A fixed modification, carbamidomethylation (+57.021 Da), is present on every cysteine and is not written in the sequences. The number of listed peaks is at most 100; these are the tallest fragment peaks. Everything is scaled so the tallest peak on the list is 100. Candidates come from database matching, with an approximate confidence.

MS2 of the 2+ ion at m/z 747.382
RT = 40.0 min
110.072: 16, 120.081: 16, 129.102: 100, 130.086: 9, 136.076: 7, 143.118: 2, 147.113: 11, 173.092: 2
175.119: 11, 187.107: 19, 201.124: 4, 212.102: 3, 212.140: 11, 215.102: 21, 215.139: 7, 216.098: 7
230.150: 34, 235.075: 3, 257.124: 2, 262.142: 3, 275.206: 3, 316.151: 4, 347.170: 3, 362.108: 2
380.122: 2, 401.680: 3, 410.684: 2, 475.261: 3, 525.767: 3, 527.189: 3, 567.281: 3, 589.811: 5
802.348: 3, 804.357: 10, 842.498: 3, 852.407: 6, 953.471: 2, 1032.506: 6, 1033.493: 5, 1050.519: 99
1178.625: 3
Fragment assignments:
- 120.081: F immonium
- 175.119: y1
- 187.107: a2
- 201.124: int VT
- 212.140: int TK-18
- 215.102: b2
- 230.150: int TK
- 316.151: b3
- 475.261: y4
- 525.767: y9^2
- 567.281: b10^2
- 589.811: y10^2
- 852.407: y7
- 953.471: y8
- 1032.506: y9-18
- 1033.493: y9-17
- 1050.519: y9
- 1178.625: y10
First choice: DVTKPTTFENVSR, 0.99
Modified residues: none | Elemental formula: C64H104N18O23 | Monoisotopic mass: 1492.7522 Da | Bonds covered: 8 of 12 | Peptide ends: one end was not made by the enzyme

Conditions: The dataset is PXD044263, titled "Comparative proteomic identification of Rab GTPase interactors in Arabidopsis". The sample is from Arabidopsis thaliana. The study sought candidate interactors of post-Golgi Rab GTPases in Arabidopsis roots. GFP-tagged RAB-A5c, RAB-A2a and RAB-G3f were pulled down with anti-GFP beads from crosslinked microsomes, with untagged wild-type Col-0 plants as control, about three replicates per line. Interactor lists were ranked by comparing the proteomes. Conditions of this sample: strain: Col-0; material: roots; treatment: naphthyl acetic acid; dose: 5 µM; time: 3 days after treatment (17 days growth); medium: 0.3x Murashige and Skoog, 1% sucrose, liquid; extract: anti-GFP co-immunoprecipitation of crosslinked microsomes. Proteolysis was carried out with trypsin. Measurements were performed with Q Exactive as the instrument.